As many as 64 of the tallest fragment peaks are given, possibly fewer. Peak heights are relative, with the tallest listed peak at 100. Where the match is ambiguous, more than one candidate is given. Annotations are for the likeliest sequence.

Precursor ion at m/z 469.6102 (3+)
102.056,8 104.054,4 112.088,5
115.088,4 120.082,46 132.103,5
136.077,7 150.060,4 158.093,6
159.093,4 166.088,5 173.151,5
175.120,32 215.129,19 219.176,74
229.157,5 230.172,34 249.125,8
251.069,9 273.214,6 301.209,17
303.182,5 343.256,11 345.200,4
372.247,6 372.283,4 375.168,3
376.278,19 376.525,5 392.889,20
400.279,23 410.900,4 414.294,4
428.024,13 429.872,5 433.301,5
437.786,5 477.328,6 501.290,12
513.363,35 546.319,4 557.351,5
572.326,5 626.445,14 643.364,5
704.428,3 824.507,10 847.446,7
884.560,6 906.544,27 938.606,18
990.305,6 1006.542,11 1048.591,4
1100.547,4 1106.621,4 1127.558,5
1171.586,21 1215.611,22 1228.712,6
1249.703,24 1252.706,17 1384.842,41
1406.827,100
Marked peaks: [(102.056, "Imm-E"), (112.088, "Imm-R-NH3"), (158.093, "y(1)-NH3"), (175.120, "y(1)"), (230.172, "tag ion"), (273.214, "a(1)"), (301.209, "b(1)"), (372.247, "b(2)"), (501.290, "b(3)"), (572.326, "b(4)"), (643.364, "b(5)"), (906.544, "y(8)"), (1006.542, "b(8)"), (1106.621, "y(10)"), (1406.827, "precursor")]
Peptide: [+229.1629]-AAEAAVIEILR with a sodium ion in place of a proton (+21.982 Da) (unlocalised), very likely
Protein match: Inositol-1-monophosphatase (suhB, Q0KCB6) | Residues: 46-56

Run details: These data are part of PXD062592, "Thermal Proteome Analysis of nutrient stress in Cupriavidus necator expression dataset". The sample analysed here came from Cupriavidus necator H16. Sample conditions: strain: H16; material: cells. The proteins had been digested by trypsin. Instrument: Q Exactive. These are deconvoluted peaks, so an ion of higher charge, the precursor included, can appear at its 1+ m/z.